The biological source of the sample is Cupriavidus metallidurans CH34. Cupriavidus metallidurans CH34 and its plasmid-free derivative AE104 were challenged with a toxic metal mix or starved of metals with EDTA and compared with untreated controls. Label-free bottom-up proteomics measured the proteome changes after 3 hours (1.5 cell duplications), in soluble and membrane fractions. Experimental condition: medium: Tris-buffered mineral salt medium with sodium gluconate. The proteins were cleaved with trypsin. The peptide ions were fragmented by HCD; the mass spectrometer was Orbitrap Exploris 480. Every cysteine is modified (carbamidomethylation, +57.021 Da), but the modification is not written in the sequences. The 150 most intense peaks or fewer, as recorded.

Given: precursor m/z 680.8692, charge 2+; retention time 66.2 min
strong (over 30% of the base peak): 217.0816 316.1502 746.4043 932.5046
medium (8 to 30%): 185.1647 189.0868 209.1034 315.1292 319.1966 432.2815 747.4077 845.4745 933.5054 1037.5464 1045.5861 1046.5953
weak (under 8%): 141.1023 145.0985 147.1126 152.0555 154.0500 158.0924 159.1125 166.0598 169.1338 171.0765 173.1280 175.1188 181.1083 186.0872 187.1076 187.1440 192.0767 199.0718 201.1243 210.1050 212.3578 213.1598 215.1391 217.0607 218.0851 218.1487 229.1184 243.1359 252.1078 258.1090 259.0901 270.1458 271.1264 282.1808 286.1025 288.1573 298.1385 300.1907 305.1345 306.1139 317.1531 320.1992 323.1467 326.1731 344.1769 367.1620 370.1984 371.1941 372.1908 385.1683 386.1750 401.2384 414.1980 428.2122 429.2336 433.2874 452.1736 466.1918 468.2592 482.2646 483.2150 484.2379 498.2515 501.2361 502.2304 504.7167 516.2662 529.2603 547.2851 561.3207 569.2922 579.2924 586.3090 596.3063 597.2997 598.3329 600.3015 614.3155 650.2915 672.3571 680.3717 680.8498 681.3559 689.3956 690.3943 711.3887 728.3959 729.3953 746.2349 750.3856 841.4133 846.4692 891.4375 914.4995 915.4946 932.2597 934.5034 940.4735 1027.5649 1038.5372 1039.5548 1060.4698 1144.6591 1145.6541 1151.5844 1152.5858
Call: SEVLSVGQEITAK, probability 0.99
Modifications: none; Bond coverage: 11 of 12; From protein: 30S ribosomal protein S1 (rpsA, Q1LQG8); Protein positions: 237-249; Protein's organism: Cupriavidus metallidurans; Neutral mass: 1359.724 Da; Specificity: one end was not made by the enzyme
Labelled peaks: {"147.1126": "y1", "158.0924": "GQ-CO internal", "159.1125": "SV-CO internal", "185.1647": "VL-CO internal", "186.0872": "GQ internal", "187.1076": "SV internal", "187.1440": "IT-CO internal", "189.0868": "a2", "199.0718": "b2-H2O", "201.1243": "y2-NH3", "213.1598": "VL internal", "215.1391": "IT internal", "217.0816": "b2", "218.0851": "b2 iso1", "218.1487": "y2", "229.1184": "EV internal", "243.1359": "EI internal", "258.1090": "QE internal", "282.1808": "VLS-H2O internal", "288.1573": "a3", "298.1385": "b3-H2O", "300.1907": "VLS internal", "315.1292": "GQE internal", "316.1502": "b3", "317.1531": "b3 iso1", "319.1966": "y3", "320.1992": "y3 iso1", "371.1941": "QEI internal", "372.1908": "SVGQ internal", "401.2384": "a4", "414.1980": "VGQE internal", "428.2122": "GQEI internal", "429.2336": "b4", "432.2815": "y4", "433.2874": "y4 iso1", "498.2515": "b5-H2O", "516.2662": "b5", "561.3207": "y5", "672.3571": "b7", "728.3959": "y7-H2O", "746.4043": "y7", "747.4077": "y7 iso1", "845.4745": "y8", "914.4995": "y9-H2O", "915.4946": "y9-H2O iso1", "932.5046": "y9", "933.5054": "y9 iso1", "934.5034": "y9 iso2", "1045.5861": "y10", "1046.5953": "y10 iso1", "1144.6591": "y11", "1145.6541": "y11 iso1"}